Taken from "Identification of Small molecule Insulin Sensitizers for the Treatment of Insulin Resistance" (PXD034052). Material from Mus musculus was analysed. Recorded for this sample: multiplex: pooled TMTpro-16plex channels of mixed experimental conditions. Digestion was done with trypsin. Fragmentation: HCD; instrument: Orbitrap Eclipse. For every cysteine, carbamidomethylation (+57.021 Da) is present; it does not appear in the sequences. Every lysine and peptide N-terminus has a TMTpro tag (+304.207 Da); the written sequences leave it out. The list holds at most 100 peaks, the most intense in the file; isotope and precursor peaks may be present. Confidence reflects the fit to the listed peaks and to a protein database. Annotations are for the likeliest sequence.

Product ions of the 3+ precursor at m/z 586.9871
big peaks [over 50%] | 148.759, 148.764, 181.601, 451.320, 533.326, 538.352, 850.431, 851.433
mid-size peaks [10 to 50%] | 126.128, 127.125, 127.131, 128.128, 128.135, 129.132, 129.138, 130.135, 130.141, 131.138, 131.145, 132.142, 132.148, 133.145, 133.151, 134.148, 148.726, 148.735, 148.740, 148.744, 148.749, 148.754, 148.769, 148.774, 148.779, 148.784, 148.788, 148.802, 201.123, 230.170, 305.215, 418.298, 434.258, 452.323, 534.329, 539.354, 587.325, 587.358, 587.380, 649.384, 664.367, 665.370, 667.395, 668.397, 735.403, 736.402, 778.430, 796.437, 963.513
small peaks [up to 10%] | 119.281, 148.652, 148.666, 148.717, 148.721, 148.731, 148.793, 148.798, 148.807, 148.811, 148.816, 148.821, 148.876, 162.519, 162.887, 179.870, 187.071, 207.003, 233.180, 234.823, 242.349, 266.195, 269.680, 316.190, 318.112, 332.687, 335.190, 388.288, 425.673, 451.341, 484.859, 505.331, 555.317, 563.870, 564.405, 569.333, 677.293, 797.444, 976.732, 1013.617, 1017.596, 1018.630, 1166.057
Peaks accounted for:
| m/z | ion |
|---|---|
| 451.320 | y(1) +K |
| 538.352 | y(2) +S |
| 269.680 | y(2)^2 |
| 667.395 | y(3) +E |
| 796.437 | y(4) +E |
| 434.258 | b(1) +E |
| 533.326 | b(2) +V |
| 664.367 | b(3) +M |
| 735.403 | b(4) +A |
| 850.431 | b(5) +D |
| 963.513 | b(6) +L |
| 649.384 | y(3)-H2O |
| 778.430 | y(4)-H2O |
| 505.331 | a(2) |
| 318.112 | int(MAD) |
| 305.215 | cleaved tag |
| 126.128 | reporter ion |
| 127.125 | reporter ion |
| 127.131 | reporter ion |
| 128.128 | reporter ion |
| 128.135 | reporter ion |
| 129.132 | reporter ion |
| 129.138 | reporter ion |
| 130.135 | reporter ion |
| 130.141 | reporter ion |
| 131.138 | reporter ion |
| 131.145 | reporter ion |
| 132.142 | reporter ion |
| 132.148 | reporter ion |
| 133.145 | reporter ion |
| 133.151 | reporter ion |
| 134.148 | reporter ion |
| 452.323 | y(1) 13C |
| 534.329 | b(2) 13C |
| 539.354 | y(2) 13C |
| 665.370 | b(3) 13C |
| 668.397 | y(3) 13C |
| 736.402 | b(4) 13C |
| 797.444 | y(4) 13C |
| 851.433 | b(5) 13C |
Top candidate: EVMADLEESK
How sure: 0.99
Formula: C63[13C]14H129N13[15N]4O26S
Mass error: +1.6 ppm
Organism: Mus musculus
Residues whose order the peaks leave open: none